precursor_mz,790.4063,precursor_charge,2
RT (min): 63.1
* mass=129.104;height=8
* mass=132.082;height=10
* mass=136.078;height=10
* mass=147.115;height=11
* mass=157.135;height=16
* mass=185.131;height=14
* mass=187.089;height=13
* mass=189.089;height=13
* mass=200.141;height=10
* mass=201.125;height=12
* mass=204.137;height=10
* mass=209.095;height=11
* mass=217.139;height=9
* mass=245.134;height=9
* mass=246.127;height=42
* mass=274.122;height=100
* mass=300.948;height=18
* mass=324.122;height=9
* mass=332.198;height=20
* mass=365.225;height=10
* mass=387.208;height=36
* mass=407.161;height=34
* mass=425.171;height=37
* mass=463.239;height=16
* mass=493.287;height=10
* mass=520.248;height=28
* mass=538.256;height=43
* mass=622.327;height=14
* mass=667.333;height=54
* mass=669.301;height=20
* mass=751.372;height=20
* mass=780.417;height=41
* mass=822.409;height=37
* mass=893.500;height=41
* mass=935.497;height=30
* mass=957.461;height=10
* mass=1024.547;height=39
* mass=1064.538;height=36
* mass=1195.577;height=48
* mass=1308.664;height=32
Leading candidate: EPDTLMLIGFMGAGK
Match confidence: 0.99
Close rivals: none found
Mods: none; Elemental formula: C70H114N16O21S2; Calculated monoisotopic mass: 1578.7786 Da; Share of listed intensity explained: 37%; Cleavages seen: 8 of 14; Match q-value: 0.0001; Order not shown by the fragments: E1-L5, G9-F10, G12-A13
Ion assignments: y1-H2O = 129.104 | y1 = 147.115 | y2 = 204.137 | b2-H2O = 209.095 | b3-H2O = 324.122 | y4 = 332.198 | b4-H2O = 425.171 | y5 = 463.239 | b5-H2O = 538.256 | y7 = 667.333 | b6-H2O = 669.301 | y8 = 780.417 | y9 = 893.500 | y10 = 1024.547
Likely also present: SWLMELAEEQFAK (2+, m/z 791.39): b2 = 274.122 | y3 = 365.225 | b3 = 387.208 | y4 = 493.287 | y5 = 622.327 | y6 = 751.372 | y7 = 822.409 | y8 = 935.497 | y9 = 1064.538 | y10 = 1195.577 | y11 = 1308.664

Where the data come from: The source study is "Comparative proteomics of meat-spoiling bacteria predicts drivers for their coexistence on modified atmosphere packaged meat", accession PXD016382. Enzyme used for proteolysis: trypsin. The instrument in this experiment was Q Exactive HF-X; ions were fragmented by HCD.